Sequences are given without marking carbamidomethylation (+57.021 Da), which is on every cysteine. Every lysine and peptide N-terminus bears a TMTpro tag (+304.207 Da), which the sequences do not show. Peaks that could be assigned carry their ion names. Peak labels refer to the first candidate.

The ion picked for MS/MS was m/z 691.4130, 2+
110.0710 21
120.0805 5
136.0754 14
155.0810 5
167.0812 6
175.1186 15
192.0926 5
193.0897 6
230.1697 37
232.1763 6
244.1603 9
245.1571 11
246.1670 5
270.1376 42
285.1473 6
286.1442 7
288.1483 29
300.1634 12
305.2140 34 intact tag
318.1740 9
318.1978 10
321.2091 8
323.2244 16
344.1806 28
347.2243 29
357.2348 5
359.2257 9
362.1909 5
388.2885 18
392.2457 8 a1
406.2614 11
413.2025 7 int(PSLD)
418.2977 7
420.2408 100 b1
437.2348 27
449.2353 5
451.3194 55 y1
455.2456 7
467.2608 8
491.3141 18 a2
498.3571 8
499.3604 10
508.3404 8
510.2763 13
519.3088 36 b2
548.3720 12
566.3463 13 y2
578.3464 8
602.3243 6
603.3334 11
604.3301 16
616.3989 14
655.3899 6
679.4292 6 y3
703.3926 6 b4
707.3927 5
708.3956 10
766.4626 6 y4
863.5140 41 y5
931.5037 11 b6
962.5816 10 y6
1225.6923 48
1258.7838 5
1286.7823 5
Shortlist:
- DVPSLDK | 0.99
Monoisotopic mass: 1380.8110 Da | Precursor mass error: +0.3 ppm | Intensity explained: 36% | Bonds covered: 6 of 6 | Protein match: General transcription factor IIH subunit 4 (Gtf2h4, O70422) | Position in protein: 145-151 | Taxon: Mus musculus | Observed mass: 1380.811 Da

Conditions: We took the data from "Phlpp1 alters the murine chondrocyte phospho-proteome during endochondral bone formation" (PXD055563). The specimen is from Mus musculus. Sample conditions: material: chondrocytes; extract: total protein (unenriched); fraction: 01. The digestion used trypsin. For these measurements the instrument was Orbitrap Fusion Lumos.